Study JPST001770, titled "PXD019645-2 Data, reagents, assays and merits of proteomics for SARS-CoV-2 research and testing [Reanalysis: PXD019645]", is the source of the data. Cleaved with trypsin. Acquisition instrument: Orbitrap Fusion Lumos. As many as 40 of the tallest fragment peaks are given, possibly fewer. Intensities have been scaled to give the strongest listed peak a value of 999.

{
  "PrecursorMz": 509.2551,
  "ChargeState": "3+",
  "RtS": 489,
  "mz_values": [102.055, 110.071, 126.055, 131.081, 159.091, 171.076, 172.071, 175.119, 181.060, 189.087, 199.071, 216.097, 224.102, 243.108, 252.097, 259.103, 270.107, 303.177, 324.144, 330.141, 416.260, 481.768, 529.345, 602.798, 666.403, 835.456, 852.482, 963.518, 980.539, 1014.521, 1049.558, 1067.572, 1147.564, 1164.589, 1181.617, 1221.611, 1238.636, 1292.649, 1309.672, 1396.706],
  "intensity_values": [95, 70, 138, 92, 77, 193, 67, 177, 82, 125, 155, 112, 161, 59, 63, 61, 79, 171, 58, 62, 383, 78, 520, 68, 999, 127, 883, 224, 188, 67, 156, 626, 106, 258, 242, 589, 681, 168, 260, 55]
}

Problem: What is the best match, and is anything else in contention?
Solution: ESAGNSQWHLLQR
Match confidence: almost certain, 99%
Lower-ranked matches: nothing close

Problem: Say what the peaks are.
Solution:
102.06 a1+
110.07 immonium H
159.09 immonium W
172.07 GN internal
175.12 y1+
189.09 a2+
199.07 b2-H2O+
216.10 SQ internal
243.11 AGN internal
259.10 GNS internal
270.11 b3-H2O+
303.18 y2+
324.14 WH internal
330.14 NSQ internal
416.26 y3+
529.35 y4+
666.40 y5+
835.46 y6-NH3+
852.48 y6+
963.52 y7-NH3+
980.54 y7+
1049.56 y8-H2O+
1067.57 y8+
1164.59 y9-NH3+
1181.62 y9+
1221.61 y10-NH3+
1238.64 y10+
1292.65 y11-NH3+
1309.67 y11+
1396.71 y12+